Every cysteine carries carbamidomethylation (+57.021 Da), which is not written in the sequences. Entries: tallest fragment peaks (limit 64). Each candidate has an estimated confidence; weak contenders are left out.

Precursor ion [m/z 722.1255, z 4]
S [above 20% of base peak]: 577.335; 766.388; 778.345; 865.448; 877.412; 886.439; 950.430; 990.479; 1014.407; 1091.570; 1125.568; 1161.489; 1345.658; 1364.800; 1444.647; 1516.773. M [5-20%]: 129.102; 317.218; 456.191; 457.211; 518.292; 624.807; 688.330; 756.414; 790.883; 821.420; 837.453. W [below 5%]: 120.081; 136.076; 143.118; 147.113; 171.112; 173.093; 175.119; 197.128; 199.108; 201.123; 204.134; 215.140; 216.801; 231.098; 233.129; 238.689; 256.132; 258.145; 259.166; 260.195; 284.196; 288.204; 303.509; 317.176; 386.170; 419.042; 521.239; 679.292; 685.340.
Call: KAALSIGNVKPLGDM(ox)PEGTIVCNVEEK (toss-up, 60%)
Interpreted peaks: {"147.113": "y1 +K", "778.345": "y6", "877.412": "y7 +V", "990.479": "y8 +I", "1364.800": "b14", "756.414": "b15(2+) +M(ox)", "129.102": "y1-H2O", "258.145": "y2-H2O", "1125.568": "b22-H2O(2+)"}

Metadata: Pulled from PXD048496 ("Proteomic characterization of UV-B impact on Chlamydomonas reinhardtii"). The sample was sourced from Chlamydomonas reinhardtii. Sample details: material: cells, membrane-enriched pellet; treatment: control (UV-B blocked); time: 16 h; medium: High Salt Medium. Protein cleavage by trypsin. Data acquired on Q Exactive HF.